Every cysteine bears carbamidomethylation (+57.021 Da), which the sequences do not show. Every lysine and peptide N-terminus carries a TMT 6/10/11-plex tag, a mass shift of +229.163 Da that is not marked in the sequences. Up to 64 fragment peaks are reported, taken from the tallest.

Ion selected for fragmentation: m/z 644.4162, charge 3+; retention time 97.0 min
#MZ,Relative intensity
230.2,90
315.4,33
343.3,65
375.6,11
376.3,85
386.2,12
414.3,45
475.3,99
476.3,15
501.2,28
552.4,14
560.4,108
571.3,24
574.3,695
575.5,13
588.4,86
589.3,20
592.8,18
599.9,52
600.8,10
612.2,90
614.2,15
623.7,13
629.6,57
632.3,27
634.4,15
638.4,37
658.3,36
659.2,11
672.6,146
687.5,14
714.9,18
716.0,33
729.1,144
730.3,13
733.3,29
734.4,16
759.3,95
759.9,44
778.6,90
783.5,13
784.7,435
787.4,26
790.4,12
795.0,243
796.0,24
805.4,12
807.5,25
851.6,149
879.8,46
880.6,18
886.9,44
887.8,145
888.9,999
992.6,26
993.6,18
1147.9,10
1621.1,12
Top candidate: LASMTGKPVIVK [0.99]
PTMs: only the fixed ones | Chemical formula: C80[13C]12H162N17[15N]3O21S | Precursor mass error: +0.5 ppm | Intensity explained: 52% | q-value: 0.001 | From protein: Sm protein F (PAPYR_9270, A0ABQ8U8R7) | Protein positions: 11-22 | Specificity: one end was not made by the enzyme | Residues the ladder does not order: G6-K7, P8-V9
Fragment assignments:
m/z 315.4: a1
m/z 343.3: b1
m/z 376.3: y1
m/z 414.3: b2
m/z 475.3: y2
m/z 476.3: y2 iso1
m/z 501.2: b3
m/z 574.3: b7++
m/z 588.4: y3
m/z 589.3: y3 iso1
m/z 599.9: y7++
m/z 632.3: b4
m/z 672.6: b9++
m/z 716.0: y9++
m/z 729.1: b10++
m/z 733.3: b5
m/z 734.4: b5 iso1
m/z 759.3: y10++
m/z 778.6: b11++
m/z 784.7: y5
m/z 795.0: y11++

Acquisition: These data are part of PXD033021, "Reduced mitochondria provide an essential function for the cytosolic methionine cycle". Sample species: Paratrimastix pyriformis. Sample conditions: material: cells; tmt channels: differential centrifugation subcellular fractions (LOPIT). The protein sample was treated with trypsin for digestion. Fragmentation: CID; instrument: Orbitrap Fusion. Low-resolution MS/MS; allow 0.5 m/z on fragment masses.